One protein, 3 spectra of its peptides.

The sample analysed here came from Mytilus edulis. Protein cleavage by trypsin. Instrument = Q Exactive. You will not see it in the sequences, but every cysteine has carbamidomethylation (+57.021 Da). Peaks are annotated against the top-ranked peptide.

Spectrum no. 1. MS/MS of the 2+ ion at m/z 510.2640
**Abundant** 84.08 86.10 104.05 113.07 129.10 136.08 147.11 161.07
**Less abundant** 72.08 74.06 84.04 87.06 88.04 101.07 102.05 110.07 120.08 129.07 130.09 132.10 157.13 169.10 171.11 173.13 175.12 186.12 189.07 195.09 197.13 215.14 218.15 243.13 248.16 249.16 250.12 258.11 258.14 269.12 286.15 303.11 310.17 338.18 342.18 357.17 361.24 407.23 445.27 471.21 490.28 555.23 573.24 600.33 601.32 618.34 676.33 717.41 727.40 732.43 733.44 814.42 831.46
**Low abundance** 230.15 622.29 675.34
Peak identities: 72.08 V immonium, 74.06 T immonium, 84.04 E-18 immonium, 84.08 K-17 immonium, 86.10 L/I immonium, 87.06 N immonium, 101.07 Q immonium, 102.05 E immonium, 104.05 M immonium, 129.10 y1-18, 130.09 y1-17, 147.11 y1, 161.07 a2, 189.07 b2, 230.15 y2-18, 248.16 y2, 303.11 b3, 342.18 internal NVQ, 357.17 internal VQE, 361.24 y3, 407.23 y7-18^2+, 471.21 internal NVQE, 490.28 y4, 600.33 y5-18, 601.32 y5-17, 618.34 y5, 717.41 y6, 814.42 y7-17, 831.46 y7
Proposed peptide: GMNVQEITK
How sure: near certain

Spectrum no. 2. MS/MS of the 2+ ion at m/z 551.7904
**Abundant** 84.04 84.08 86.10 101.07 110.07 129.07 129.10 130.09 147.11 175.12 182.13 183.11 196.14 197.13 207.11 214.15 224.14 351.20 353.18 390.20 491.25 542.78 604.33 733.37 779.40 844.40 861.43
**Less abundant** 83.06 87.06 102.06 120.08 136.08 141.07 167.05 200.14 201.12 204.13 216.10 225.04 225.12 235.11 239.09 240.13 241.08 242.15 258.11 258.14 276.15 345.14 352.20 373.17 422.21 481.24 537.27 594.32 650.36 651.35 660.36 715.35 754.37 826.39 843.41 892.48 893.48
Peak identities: 84.04 E-18 immonium, 84.08 K-17 immonium, 86.10 L/I immonium, 87.06 N immonium, 101.07 a1, 102.06 E immonium, 129.10 y1-18, 130.09 y1-17, 147.11 y1, 214.15 a2, 216.10 internal TN, 224.14 b2-18, 225.12 b2-17, 242.15 b2, 258.11 internal QE, 258.14 y2-18, 276.15 y2, 345.14 internal TNE, 352.20 b3-18, 353.18 b3-17, 373.17 y3-17, 390.20 y3, 422.21 y7-18^2+, 481.24 b4-18, 491.25 y4, 542.78 precursor-18^2+, 594.32 b5-18, 604.33 y5, 733.37 y6, 843.41 y7-18, 844.40 y7-17, 861.43 y7
Proposed peptide: QLQELTNEK
How sure: near certain

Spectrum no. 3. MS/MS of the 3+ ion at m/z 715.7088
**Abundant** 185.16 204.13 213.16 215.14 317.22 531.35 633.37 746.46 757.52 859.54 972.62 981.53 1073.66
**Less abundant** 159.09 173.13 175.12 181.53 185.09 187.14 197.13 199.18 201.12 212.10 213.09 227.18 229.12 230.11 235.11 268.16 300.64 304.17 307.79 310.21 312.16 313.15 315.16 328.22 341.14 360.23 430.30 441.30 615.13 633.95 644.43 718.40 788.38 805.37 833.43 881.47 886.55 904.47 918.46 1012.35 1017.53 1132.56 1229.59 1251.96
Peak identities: 185.16 a2, 204.13 y2, 213.16 b2, 310.21 internal LIT-18, 313.15 internal PSQ, 317.22 y3, 328.22 internal LIT, 360.23 b3, 430.30 y4, 441.30 internal LITI, 531.35 y5, 644.43 y6, 757.52 y7, 886.55 y8
Proposed peptide: VIFPSQDDDNQELITIIGK
How sure: near certain

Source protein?
Vigilin (MEDL_42451, A0A8S3T7P4).

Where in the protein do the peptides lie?
QLQELTNEK (657-665), VIFPSQDDDNQELITIIGK (703-721), GMNVQEITK (771-779).

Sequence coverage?
The protein has 1156 residues and they cover 37 of them (3%).